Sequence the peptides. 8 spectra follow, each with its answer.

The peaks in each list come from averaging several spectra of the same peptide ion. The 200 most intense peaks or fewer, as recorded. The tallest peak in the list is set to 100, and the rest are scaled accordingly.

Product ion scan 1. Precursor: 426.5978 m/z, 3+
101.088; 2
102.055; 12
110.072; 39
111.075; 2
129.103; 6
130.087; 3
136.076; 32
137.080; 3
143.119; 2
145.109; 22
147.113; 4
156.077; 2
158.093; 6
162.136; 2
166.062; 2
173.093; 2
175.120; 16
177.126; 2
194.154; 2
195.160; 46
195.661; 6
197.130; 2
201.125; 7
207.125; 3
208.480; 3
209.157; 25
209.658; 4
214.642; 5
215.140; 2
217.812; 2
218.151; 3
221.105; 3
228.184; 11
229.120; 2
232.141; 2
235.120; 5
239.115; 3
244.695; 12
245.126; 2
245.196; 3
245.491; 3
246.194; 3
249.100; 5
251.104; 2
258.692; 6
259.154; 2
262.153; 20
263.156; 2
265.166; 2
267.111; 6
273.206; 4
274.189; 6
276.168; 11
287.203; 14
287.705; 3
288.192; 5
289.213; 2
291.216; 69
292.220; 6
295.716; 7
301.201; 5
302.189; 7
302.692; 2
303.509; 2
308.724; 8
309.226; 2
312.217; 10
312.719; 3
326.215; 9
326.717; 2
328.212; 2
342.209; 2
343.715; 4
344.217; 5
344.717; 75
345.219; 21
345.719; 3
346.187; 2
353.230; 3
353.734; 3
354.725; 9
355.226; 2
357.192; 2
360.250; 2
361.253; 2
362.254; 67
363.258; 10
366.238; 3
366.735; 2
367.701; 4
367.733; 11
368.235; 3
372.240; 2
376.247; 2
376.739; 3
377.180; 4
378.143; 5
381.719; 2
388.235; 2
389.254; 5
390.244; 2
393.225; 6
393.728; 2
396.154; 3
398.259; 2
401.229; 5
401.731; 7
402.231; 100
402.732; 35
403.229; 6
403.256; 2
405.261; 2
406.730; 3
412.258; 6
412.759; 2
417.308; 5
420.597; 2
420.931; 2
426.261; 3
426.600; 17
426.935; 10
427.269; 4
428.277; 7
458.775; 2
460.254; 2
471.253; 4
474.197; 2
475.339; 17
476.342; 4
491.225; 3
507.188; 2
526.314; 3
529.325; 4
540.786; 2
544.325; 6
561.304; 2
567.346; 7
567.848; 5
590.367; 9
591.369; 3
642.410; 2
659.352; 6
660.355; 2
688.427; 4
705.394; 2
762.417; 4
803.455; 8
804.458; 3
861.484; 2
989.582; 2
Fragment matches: 145.11 (cleaved tag), 201.13 (int(DI-CO)), 209.16 (b1²⁺), 209.66 (b1²⁺ 13C), 229.12 (int(DI)), 258.69 (b2²⁺), 273.21 (y1-H2O), 274.19 (y1-NH3), 287.20 (b3²⁺), 287.71 (b3²⁺ 13C), 291.22 (y1), 292.22 (y1 13C), 344.72 (b4²⁺), 345.22 (b4²⁺ 13C), 345.72 (b4²⁺ 13C2), 362.25 (y2), 363.26 (y2 13C), 393.23 (b5-H2O²⁺), 393.73 (b5-H2O²⁺ 13C), 402.23 (b5²⁺), 402.73 (b5²⁺ 13C), 403.23 (b5²⁺ 13C2), 417.31 (b1), 420.60 (parent-H2O³⁺), 420.93 (parent-H2O³⁺ 13C), 426.60 (parent³⁺), 426.94 (parent³⁺ 13C), 427.27 (parent³⁺ 13C2), 458.78 (b6²⁺), 475.34 (y3), 476.34 (y3 13C), 590.37 (y4), 591.37 (y4 13C), 688.43 (b4), 705.39 (y5), 762.42 (y6), 803.46 (b5), 804.46 (b5 13C), 861.48 (y7)
Candidate peptides:
1. (itraq4)-K(itraq4)VGDDIAK(itraq4): 0.99

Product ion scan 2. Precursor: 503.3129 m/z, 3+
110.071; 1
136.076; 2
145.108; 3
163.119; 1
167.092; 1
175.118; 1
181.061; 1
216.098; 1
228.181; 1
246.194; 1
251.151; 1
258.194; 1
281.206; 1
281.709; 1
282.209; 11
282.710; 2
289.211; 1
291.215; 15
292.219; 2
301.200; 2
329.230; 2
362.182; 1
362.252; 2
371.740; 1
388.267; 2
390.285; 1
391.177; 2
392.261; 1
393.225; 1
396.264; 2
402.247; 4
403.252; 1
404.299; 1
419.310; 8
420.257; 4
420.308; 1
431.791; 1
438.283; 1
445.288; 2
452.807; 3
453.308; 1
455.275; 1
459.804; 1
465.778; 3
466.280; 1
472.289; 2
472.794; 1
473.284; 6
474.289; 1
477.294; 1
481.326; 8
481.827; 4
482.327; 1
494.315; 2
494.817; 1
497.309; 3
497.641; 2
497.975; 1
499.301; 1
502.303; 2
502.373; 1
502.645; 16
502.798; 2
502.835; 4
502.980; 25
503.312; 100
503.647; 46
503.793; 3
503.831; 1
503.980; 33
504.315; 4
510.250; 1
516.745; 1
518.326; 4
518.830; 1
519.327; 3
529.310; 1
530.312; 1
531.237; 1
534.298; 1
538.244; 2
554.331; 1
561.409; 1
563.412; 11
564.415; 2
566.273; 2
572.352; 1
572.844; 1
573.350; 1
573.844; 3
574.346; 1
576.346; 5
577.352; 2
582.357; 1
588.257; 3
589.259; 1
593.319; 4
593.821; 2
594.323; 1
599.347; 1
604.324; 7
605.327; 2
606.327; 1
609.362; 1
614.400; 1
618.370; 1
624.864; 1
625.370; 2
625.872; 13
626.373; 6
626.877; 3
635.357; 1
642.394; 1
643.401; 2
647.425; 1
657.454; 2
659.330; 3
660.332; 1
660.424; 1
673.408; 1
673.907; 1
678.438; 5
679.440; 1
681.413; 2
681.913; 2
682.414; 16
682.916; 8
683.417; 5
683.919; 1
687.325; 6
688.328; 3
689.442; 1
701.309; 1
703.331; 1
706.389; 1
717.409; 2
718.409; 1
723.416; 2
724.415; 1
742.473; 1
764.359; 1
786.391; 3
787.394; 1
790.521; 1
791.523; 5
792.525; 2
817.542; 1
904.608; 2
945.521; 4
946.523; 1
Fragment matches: 145.11 (cleaved tag), 216.10 (int(SQ)), 258.19 (b1), 282.21 (y2²⁺), 282.71 (y2²⁺ 13C), 291.22 (y1), 292.22 (y1 13C), 396.26 (y4²⁺), 445.29 (a3), 452.81 (y5²⁺), 453.31 (y5²⁺ 13C), 455.28 (b3-H2O), 473.28 (b3), 474.29 (b3 13C), 497.31 (parent-H2O³⁺), 497.64 (parent-H2O³⁺ 13C), 497.98 (parent-H2O³⁺ 13C2), 503.31 (parent³⁺), 503.65 (parent³⁺ 13C), 503.98 (parent³⁺ 13C2), 504.32 (parent³⁺ 13C3), 518.33 (y6²⁺), 518.83 (y6²⁺ 13C), 563.41 (y2), 564.42 (y2 13C), 573.35 (y7-H2O²⁺), 573.84 (y7-NH3²⁺), 574.35 (y7-NH3²⁺ 13C), 582.36 (y7²⁺), 604.32 (b4), 605.33 (b4 13C), 606.33 (b4 13C2), 609.36 (b8²⁺), 614.40 (int(ILDK(itraq4))), 625.87 (y8²⁺), 626.37 (y8²⁺ 13C), 626.88 (y8²⁺ 13C2), 660.42 (y3-H2O), 678.44 (y3), 679.44 (y3 13C), 717.41 (b5), 718.41 (b5 13C), 791.52 (y4), 792.53 (y4 13C), 904.61 (y5), 945.52 (b7), 946.52 (b7 13C)
Candidate peptides:
1. (itraq4)-LSQMILDK(itraq4)K(itraq4): 0.99

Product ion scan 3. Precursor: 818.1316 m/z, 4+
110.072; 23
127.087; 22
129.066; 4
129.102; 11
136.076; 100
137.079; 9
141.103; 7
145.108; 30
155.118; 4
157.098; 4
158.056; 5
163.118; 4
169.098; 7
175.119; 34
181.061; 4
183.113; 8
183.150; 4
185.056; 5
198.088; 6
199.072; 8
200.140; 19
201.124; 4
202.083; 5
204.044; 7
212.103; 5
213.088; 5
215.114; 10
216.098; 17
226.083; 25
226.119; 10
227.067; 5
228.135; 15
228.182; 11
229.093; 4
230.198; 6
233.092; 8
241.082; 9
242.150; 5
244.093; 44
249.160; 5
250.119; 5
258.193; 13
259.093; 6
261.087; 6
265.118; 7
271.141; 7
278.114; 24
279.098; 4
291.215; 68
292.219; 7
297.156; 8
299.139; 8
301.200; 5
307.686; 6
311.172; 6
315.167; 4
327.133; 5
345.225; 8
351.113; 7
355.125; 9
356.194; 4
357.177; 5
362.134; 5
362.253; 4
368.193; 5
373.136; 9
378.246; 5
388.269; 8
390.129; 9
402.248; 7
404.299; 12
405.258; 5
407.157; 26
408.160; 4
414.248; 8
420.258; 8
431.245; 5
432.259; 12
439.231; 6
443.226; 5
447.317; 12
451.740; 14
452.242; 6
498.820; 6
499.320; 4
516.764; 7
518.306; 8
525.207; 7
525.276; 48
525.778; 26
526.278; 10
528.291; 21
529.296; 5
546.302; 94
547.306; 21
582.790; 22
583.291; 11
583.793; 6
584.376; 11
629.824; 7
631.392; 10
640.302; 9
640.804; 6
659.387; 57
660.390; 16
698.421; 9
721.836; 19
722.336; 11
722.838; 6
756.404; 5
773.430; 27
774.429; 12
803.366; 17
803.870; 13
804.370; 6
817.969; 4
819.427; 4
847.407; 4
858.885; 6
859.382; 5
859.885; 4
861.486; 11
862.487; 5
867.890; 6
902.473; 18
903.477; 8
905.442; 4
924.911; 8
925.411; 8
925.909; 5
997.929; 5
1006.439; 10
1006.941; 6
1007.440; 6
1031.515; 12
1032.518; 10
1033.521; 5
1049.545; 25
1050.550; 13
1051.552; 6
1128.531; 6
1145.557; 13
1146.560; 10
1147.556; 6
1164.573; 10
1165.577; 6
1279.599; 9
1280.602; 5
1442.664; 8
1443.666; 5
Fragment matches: 110.07 (H immonium), 136.08 (Y immonium), 137.08 (Y immonium 13C), 145.11 (cleaved tag), 175.12 (y1), 200.14 (int(NI-CO)), 202.08 (int(SN)), 216.10 (int(NE-CO)), 226.08 (int(NE-H2O)), 228.14 (int(NI)), 230.20 (a1), 241.08 (int(EE-H2O)), 244.09 (int(NE)), 250.12 (int(YN-CO)), 258.19 (b1), 259.09 (int(EE)), 278.11 (int(YN)), 279.10 (int(YD)), 297.16 (int(SNI-H2O)), 299.14 (int(YY-CO)), 315.17 (int(SNI)), 327.13 (int(YY)), 345.23 (b2), 355.13 (int(NEE-H2O)), 357.18 (int(INE)), 373.14 (int(NEE)), 407.16 (int(YNE)), 408.16 (int(YNE) 13C), 414.25 (b3-H2O), 431.25 (y5²⁺), 432.26 (b3), 447.32 (y2), 516.76 (y7-NH3²⁺), 518.31 (a4), 525.28 (y7²⁺), 525.78 (y7²⁺ 13C), 526.28 (y7²⁺ 13C2), 528.29 (b4-H2O), 529.30 (b4-H2O 13C), 546.30 (b4), 547.31 (b4 13C), 582.79 (y8²⁺), 583.29 (y8²⁺ 13C), 583.79 (y8²⁺ 13C2), 584.38 (y3), 631.39 (a5), 640.30 (y9²⁺), 640.80 (y9²⁺ 13C), 659.39 (b5), 660.39 (b5 13C), 698.42 (y4), 721.84 (y10²⁺), 722.34 (y10²⁺ 13C), 722.84 (y10²⁺ 13C2), 756.40 (b6-NH3), 773.43 (b6), 774.43 (b6 13C), 803.37 (y11²⁺), 803.87 (y11²⁺ 13C), 804.37 (y11²⁺ 13C2), 858.89 (y12-H2O²⁺), 859.38 (y12-H2O²⁺ 13C), 859.89 (y12-H2O²⁺ 13C2), 861.49 (y5), 862.49 (y5 13C), 867.89 (y12²⁺), 902.47 (b7), 903.48 (b7 13C), 924.91 (y13²⁺), 925.41 (y13²⁺ 13C), 925.91 (y13²⁺ 13C2), 997.93 (y14-NH3²⁺), 1006.44 (y14²⁺), 1006.94 (y14²⁺ 13C), 1007.44 (y14²⁺ 13C2), 1031.52 (b8), 1032.52 (b8 13C), 1033.52 (b8 13C2), 1049.55 (y7), 1050.55 (y7 13C), 1051.55 (y7 13C2), 1128.53 (b9-NH3), 1145.56 (b9), 1146.56 (b9 13C), 1147.56 (b9 13C2), 1164.57 (y8), 1165.58 (y8 13C), 1279.60 (y9), 1280.60 (y9 13C), 1442.66 (y10), 1443.67 (y10 13C)
Candidate peptides:
1. (itraq4)-ISSNINEENIYNEYYDDGMYNHK(itraq4)R: 0.99

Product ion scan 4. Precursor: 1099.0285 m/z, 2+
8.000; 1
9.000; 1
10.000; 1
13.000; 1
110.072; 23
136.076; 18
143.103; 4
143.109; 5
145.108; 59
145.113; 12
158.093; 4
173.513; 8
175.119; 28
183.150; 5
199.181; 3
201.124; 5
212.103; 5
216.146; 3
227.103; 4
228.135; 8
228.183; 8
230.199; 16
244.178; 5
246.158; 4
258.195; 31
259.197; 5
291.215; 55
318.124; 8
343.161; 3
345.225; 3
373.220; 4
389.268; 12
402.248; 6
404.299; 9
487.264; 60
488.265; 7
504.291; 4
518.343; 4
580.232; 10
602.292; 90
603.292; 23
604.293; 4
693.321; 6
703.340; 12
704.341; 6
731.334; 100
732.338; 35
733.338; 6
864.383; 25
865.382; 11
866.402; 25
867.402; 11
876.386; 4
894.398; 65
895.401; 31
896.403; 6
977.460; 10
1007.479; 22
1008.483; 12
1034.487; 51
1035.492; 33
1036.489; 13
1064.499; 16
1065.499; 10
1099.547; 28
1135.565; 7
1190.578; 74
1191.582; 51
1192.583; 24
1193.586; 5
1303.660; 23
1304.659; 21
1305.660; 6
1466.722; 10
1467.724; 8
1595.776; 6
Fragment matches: 136.08 (Y immonium), 145.11 (cleaved tag), 158.09 (y1-NH3), 175.12 (y1), 228.14 (int(NI)), 230.20 (a1), 258.20 (b1), 259.20 (b1 13C), 318.12 (y2-NH3), 487.26 (b3), 488.27 (b3 13C), 580.23 (y4), 602.29 (b4), 603.29 (b4 13C), 604.29 (b4 13C2), 693.32 (y5), 703.34 (a5), 704.34 (a5 13C), 731.33 (b5), 732.34 (b5 13C), 733.34 (b5 13C2), 864.38 (y7), 865.38 (y7 13C), 866.40 (a6), 867.40 (a6 13C), 876.39 (b6-H2O), 894.40 (b6), 895.40 (b6 13C), 896.40 (b6 13C2), 977.46 (y8), 1007.48 (b7), 1008.48 (b7 13C), 1034.49 (y9), 1035.49 (y9 13C), 1036.49 (y9 13C2), 1064.50 (b8), 1065.50 (b8 13C), 1190.58 (y11), 1191.58 (y11 13C), 1192.58 (y11 13C2), 1193.59 (y11 13C3), 1303.66 (y12), 1304.66 (y12 13C), 1305.66 (y12 13C2), 1466.72 (y13), 1467.72 (y13 13C), 1595.78 (y14)
Candidate peptides:
1. (itraq4)-INDDEYIGVGIGNINMC(cam)R: 0.99

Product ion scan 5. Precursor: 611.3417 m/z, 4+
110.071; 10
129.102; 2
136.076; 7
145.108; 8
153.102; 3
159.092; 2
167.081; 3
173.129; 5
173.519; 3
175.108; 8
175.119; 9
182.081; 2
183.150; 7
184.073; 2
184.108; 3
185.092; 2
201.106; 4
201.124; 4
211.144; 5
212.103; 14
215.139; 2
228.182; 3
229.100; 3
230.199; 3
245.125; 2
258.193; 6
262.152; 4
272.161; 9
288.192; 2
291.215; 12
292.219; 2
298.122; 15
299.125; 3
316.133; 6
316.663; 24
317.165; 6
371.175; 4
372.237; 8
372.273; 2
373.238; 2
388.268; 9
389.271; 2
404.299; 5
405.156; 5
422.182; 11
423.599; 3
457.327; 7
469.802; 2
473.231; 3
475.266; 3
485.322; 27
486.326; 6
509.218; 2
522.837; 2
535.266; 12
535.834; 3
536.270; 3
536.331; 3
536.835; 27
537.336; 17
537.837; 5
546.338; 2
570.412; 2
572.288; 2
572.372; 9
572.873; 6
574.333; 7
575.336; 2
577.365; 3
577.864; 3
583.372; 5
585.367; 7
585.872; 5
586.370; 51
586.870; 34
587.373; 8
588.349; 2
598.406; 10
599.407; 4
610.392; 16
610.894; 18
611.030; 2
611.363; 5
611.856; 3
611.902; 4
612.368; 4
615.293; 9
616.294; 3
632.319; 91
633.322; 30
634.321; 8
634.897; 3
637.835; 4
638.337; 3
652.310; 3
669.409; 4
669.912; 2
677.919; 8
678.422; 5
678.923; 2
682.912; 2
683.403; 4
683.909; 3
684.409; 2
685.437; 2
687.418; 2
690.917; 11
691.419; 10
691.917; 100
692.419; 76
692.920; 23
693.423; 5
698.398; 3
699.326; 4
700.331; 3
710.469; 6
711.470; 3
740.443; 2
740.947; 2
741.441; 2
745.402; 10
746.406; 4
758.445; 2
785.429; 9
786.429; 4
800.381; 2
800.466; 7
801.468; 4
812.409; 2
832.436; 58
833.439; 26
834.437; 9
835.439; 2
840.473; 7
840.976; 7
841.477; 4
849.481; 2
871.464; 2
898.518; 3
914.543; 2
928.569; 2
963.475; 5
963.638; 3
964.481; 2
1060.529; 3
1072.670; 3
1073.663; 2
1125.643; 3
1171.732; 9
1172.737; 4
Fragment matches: 145.11 (cleaved tag), 173.13 (int(LS-CO)), 175.12 (y1), 183.15 (int(LP-CO)), 184.11 (int(PN-CO)), 201.11 (int(PM-CO)), 201.12 (int(LS)), 211.14 (int(LP)), 212.10 (int(PN)), 229.10 (int(PM)), 230.20 (a1), 245.13 (y2-NH3), 258.19 (b1), 262.15 (y2), 298.12 (int(PMS-H2O)), 299.13 (int(PMS-H2O) 13C), 316.13 (int(PMS)), 316.66 (y5²⁺), 317.17 (y5²⁺ 13C), 371.18 (int(PLC(cam))), 372.24 (b2), 372.27 (int(K(itraq4)V)), 373.24 (b2 13C), 405.16 (y3-NH3), 422.18 (y3), 457.33 (a3), 475.27 (int(SDK(itraq4))), 485.32 (b3), 486.33 (b3 13C), 535.27 (y4), 536.27 (y4 13C), 536.84 (b7²⁺), 537.34 (b7²⁺ 13C), 537.84 (b7²⁺ 13C2), 570.41 (a4), 574.33 (int(SDK(itraq4)V)), 575.34 (int(SDK(itraq4)V) 13C), 577.37 (b8-H2O²⁺), 577.86 (b8-H2O²⁺ 13C), 583.37 (int(K(itraq4)VPN)), 586.37 (b8²⁺), 586.87 (b8²⁺ 13C), 587.37 (b8²⁺ 13C2), 588.35 (int(LSDK(itraq4))), 598.41 (b4), 599.41 (b4 13C), 615.29 (y5-NH3), 616.29 (y5-NH3 13C), 632.32 (y5), 633.32 (y5 13C), 634.32 (y5 13C2), 634.90 (b9²⁺), 682.91 (b10-H2O²⁺), 683.40 (b10-NH3²⁺), 683.91 (b10-NH3²⁺ 13C), 684.41 (b10-NH3²⁺ 13C2), 685.44 (b5), 691.92 (b10²⁺), 692.42 (b10²⁺ 13C), 692.92 (b10²⁺ 13C2), 693.42 (b10²⁺ 13C3), 740.44 (b11²⁺), 740.95 (b11²⁺ 13C), 741.44 (b11²⁺ 13C2), 745.40 (y6), 746.41 (y6 13C), 800.47 (b6), 801.47 (b6 13C), 832.44 (y7), 833.44 (y7 13C), 834.44 (y7 13C2), 835.44 (y7 13C3), 840.47 (b13-H2O²⁺), 840.98 (b13-H2O²⁺ 13C), 841.48 (b13-H2O²⁺ 13C2), 849.48 (b13²⁺), 963.48 (y8), 964.48 (y8 13C), 1060.53 (y9), 1072.67 (b7), 1073.66 (b7 13C), 1171.73 (b8), 1172.74 (b8 13C)
Candidate peptides:
1. (itraq4)-LNLLSDK(itraq4)VPNPMSLPLC(cam)SR: 0.99

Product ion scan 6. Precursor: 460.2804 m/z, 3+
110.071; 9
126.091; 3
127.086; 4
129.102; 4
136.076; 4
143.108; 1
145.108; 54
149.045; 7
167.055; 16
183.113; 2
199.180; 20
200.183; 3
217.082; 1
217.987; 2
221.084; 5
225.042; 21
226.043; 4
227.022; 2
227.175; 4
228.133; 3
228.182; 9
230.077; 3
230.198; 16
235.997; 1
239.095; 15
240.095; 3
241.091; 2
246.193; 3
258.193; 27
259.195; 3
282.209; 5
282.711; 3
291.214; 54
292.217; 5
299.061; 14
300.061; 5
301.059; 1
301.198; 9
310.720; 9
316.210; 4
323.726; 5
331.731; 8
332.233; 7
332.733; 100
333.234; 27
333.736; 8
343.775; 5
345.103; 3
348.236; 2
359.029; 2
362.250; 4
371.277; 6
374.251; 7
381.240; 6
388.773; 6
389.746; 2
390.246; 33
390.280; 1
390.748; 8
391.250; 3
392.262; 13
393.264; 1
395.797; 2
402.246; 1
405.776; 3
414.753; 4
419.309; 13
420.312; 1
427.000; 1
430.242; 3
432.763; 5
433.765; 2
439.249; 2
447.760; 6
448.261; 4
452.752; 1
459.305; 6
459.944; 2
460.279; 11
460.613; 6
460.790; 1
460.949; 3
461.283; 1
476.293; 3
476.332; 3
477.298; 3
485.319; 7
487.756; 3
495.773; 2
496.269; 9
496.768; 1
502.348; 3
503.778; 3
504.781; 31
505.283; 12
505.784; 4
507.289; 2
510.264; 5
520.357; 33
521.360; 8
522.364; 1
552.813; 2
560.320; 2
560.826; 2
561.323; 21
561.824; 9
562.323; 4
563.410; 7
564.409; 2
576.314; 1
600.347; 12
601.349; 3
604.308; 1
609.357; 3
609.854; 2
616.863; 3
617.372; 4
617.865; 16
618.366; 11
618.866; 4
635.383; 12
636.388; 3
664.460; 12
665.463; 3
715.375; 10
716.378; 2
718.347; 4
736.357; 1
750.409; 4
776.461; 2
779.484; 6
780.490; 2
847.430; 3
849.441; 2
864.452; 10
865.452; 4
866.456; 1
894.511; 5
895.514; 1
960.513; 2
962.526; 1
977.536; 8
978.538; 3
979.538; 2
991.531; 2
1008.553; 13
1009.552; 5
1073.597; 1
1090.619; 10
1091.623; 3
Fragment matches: 145.11 (cleaved tag), 217.08 (int(DT)), 228.13 (int(IN)), 230.08 (int(ND)), 230.20 (a1), 258.19 (b1), 259.20 (b1 13C), 282.21 (y2²⁺), 282.71 (y2²⁺ 13C), 291.21 (y1), 292.22 (y1 13C), 323.73 (y3-H2O²⁺), 332.73 (y3²⁺), 333.23 (y3²⁺ 13C), 333.74 (y3²⁺ 13C2), 345.10 (int(NDD)), 371.28 (b2), 374.25 (int(TK(itraq4))), 381.24 (y4-H2O²⁺), 390.25 (y4²⁺), 390.75 (y4²⁺ 13C), 391.25 (y4²⁺ 13C2), 439.25 (y5-NH3²⁺), 447.76 (y5²⁺), 448.26 (y5²⁺ 13C), 460.28 (parent³⁺), 460.61 (parent³⁺ 13C), 460.95 (parent³⁺ 13C2), 461.28 (parent³⁺ 13C3), 485.32 (b3), 495.77 (y6-H2O²⁺), 496.27 (y6-NH3²⁺), 496.77 (y6-NH3²⁺ 13C), 504.78 (y6²⁺), 505.28 (y6²⁺ 13C), 505.78 (y6²⁺ 13C2), 552.81 (y7-NH3²⁺), 561.32 (y7²⁺), 561.82 (y7²⁺ 13C), 562.32 (y7²⁺ 13C2), 563.41 (y2), 564.41 (y2 13C), 600.35 (b4), 601.35 (b4 13C), 604.31 (int(DDTK(itraq4))), 664.46 (y3), 665.46 (y3 13C), 715.38 (b5), 716.38 (b5 13C), 779.48 (y4), 780.49 (y4 13C), 894.51 (y5), 895.51 (y5 13C), 991.53 (y6-NH3), 1008.55 (y6), 1009.55 (y6 13C)
Candidate peptides:
1. (itraq4)-LINDDTK(itraq4)K(itraq4): 0.99
Species: Plasmodium falciparum

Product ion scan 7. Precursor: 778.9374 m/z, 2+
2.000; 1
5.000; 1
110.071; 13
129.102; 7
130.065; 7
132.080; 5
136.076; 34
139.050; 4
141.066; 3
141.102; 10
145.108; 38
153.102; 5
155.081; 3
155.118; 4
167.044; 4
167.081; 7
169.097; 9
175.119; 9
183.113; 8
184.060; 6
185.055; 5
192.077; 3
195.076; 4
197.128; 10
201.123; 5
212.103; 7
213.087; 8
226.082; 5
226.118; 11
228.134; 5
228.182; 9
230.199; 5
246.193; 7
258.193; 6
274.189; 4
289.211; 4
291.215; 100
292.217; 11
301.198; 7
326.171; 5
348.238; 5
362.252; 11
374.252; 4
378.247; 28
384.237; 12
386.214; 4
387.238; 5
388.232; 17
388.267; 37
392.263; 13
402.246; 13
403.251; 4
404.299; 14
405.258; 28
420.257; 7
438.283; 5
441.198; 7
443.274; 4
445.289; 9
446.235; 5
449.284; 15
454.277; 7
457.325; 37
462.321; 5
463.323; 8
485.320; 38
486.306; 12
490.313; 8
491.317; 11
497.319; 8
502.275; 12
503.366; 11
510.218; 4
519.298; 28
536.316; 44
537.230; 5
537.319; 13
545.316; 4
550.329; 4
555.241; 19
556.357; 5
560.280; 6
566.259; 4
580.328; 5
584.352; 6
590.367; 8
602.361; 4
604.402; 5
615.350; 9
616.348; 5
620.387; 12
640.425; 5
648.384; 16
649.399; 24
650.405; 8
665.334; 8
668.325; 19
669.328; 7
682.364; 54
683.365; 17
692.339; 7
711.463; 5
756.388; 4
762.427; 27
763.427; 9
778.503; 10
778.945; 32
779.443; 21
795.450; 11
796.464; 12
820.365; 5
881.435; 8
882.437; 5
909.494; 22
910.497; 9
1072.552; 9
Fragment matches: 136.08 (Y immonium), 145.11 (cleaved tag), 230.20 (a1), 258.19 (b1), 274.19 (y1-NH3), 291.22 (y1), 292.22 (y1 13C), 388.23 (y2-NH3), 405.26 (y2), 457.33 (a3), 485.32 (b3), 502.28 (y3-NH3), 519.30 (y3), 620.39 (a4), 648.38 (b4), 665.33 (y4-NH3), 682.36 (y4), 683.37 (y4 13C), 762.43 (b5), 763.43 (b5 13C), 778.95 (parent²⁺), 779.44 (parent²⁺ 13C), 795.45 (y5), 909.49 (y6), 910.50 (y6 13C), 1072.55 (y7)
Candidate peptides:
1. (itraq4)-INLYNIYNNK(itraq4): 0.99

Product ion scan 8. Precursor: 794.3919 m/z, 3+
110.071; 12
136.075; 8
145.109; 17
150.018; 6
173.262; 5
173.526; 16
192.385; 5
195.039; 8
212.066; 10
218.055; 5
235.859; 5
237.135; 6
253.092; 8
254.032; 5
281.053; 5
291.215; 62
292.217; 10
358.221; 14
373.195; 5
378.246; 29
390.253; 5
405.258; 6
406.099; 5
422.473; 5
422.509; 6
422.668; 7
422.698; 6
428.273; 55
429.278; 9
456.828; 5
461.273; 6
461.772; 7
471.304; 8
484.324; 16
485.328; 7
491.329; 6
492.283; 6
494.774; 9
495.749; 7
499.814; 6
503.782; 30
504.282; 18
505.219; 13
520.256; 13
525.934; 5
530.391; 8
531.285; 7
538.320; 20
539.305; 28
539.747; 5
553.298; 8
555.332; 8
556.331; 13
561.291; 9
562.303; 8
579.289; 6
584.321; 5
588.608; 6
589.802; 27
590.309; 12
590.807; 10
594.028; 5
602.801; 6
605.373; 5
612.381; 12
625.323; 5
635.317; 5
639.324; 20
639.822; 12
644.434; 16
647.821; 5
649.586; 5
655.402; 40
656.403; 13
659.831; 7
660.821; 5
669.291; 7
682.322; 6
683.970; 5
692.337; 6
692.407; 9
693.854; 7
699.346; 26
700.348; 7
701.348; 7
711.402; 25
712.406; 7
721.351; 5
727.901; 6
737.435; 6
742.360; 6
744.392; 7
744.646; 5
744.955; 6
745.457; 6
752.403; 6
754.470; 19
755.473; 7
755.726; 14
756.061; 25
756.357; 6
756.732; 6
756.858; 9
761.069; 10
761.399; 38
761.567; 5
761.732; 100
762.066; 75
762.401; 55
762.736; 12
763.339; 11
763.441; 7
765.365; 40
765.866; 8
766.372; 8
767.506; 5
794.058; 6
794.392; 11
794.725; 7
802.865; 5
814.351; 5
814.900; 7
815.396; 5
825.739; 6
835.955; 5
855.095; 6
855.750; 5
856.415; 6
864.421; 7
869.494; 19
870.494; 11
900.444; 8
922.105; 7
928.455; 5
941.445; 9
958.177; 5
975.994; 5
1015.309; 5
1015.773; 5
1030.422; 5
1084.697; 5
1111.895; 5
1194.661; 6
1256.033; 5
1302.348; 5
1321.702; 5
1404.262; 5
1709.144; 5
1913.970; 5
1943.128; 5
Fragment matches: 110.07 (H immonium), 136.08 (Y immonium), 145.11 (cleaved tag), 253.09 (int(DH)), 291.22 (y1), 292.22 (y1 13C), 428.27 (y2), 429.28 (y2 13C), 461.27 (b5²⁺), 461.77 (b5²⁺ 13C), 494.77 (y7-H2O²⁺), 503.78 (y7²⁺), 504.28 (y7²⁺ 13C), 530.39 (b2), 538.32 (y3-H2O), 539.31 (y3-NH3), 553.30 (b7-H3PO4²⁺), 556.33 (y3), 561.29 (y8²⁺), 589.80 (y9²⁺), 590.31 (y9²⁺ 13C), 590.81 (y9²⁺ 13C2), 639.32 (b9-H3PO4²⁺), 639.82 (b9-H3PO4²⁺ 13C), 644.43 (b3), 655.40 (y4), 656.40 (y4 13C), 737.44 (y5-NH3), 754.47 (y5), 755.47 (y5 13C), 761.73 (parent-H3PO4³⁺), 762.07 (parent-H3PO4³⁺ 13C), 762.40 (parent-H3PO4³⁺ 13C2), 762.74 (parent-H3PO4³⁺ 13C3), 765.37 (b11-H3PO4²⁺), 765.87 (b11-H3PO4²⁺ 13C), 766.37 (b11-H3PO4²⁺ 13C2), 794.39 (parent³⁺), 794.73 (parent³⁺ 13C), 814.35 (b11²⁺), 814.90 (b12-H3PO4²⁺), 815.40 (b12-H3PO4²⁺ 13C), 864.42 (b13-H3PO4²⁺), 869.49 (y6), 870.49 (y6 13C), 928.46 (b14-H3PO4²⁺)
Candidate peptides:
1. (itraq4)-K(itraq4)INYNS(ph)DGDHDVVQHK(itraq4): 0.99

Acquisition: Organism: Plasmodium falciparum. Fragmentation by HCD.